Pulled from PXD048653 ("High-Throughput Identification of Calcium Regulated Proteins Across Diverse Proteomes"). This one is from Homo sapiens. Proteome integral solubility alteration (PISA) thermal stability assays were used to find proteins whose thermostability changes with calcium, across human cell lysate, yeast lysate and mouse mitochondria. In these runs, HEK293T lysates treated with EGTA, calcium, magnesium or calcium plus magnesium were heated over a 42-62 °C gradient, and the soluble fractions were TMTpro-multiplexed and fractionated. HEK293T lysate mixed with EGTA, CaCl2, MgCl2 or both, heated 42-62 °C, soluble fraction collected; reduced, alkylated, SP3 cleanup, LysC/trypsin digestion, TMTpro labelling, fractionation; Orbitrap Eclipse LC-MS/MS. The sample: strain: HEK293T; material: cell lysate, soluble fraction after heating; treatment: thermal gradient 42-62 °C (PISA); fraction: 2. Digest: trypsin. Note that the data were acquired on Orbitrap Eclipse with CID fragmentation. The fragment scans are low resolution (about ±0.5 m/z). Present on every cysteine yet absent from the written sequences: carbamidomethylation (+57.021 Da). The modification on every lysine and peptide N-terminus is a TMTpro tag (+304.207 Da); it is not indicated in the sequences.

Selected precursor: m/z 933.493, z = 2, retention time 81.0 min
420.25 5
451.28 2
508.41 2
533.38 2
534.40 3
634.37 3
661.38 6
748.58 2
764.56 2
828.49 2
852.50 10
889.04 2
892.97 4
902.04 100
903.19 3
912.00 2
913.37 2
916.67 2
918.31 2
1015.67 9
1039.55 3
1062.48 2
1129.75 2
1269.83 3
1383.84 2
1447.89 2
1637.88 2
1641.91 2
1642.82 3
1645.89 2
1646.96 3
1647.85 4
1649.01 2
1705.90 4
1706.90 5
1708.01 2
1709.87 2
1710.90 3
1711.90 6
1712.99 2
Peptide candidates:
#1 DLTSW(+31.99)VTEM(+15.99)K - 35%
Precursor neutral mass: 1864.971 Da
Labelled peaks:
420.25  b1
451.28  y1
533.38  b2
634.37  b3
828.49  y4